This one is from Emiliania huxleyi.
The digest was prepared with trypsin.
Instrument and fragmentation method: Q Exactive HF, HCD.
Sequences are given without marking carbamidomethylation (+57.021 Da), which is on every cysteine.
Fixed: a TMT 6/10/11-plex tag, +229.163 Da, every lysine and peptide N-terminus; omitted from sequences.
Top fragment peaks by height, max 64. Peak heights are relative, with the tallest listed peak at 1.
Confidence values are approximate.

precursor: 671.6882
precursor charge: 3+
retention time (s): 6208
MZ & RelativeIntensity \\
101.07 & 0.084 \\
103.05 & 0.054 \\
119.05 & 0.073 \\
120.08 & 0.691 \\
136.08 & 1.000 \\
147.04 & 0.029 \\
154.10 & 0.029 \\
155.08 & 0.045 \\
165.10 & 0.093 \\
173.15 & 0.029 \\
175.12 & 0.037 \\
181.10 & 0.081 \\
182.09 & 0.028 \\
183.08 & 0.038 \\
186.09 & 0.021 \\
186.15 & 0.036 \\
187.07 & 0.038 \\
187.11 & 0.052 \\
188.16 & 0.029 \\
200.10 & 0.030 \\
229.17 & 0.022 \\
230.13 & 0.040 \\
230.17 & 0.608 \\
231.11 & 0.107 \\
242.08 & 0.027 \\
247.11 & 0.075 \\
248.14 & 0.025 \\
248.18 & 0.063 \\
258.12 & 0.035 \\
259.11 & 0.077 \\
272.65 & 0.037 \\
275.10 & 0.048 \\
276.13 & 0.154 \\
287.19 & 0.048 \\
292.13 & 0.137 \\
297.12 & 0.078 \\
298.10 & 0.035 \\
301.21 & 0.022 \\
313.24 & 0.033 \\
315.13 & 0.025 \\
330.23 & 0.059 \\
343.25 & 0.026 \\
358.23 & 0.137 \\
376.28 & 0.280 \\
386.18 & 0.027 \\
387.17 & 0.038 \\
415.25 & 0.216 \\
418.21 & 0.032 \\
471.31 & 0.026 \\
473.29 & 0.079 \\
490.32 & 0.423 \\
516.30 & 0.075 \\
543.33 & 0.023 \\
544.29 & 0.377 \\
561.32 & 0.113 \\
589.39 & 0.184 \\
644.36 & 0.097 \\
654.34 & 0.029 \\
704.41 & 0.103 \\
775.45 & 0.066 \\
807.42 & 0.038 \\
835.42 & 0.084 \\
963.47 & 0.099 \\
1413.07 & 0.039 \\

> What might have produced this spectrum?
GAGEQYQFQADVNK
Chance of being right: 0.99
Close rivals: none close

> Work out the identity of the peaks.
376.28 (y1); 490.32 (y2); 589.39 (y3); 704.41 (y4); 775.45 (y5); 287.19 (b1); 358.23 (b2); 415.25 (b3); 544.29 (b4); 835.42 (b6); 963.47 (b7); 473.29 (y2-NH3); 654.34 (b5-H2O); 330.23 (a2); 516.30 (a4); 807.42 (a6); 187.07 (int(GE)); 200.10 (int(QA)); 248.14 (int(QF-CO)); 276.13 (int(QF)); 292.13 (int(QY)); 297.12 (int(GEQ-H2O)); 315.13 (int(GEQ)); 101.07 (immonium Q); 120.08 (immonium F); 136.08 (immonium Y); 230.17 (whole tag)

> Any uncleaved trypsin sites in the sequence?
Zero missed sites.

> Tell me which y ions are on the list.
y1, y2, y3, y4 and y5.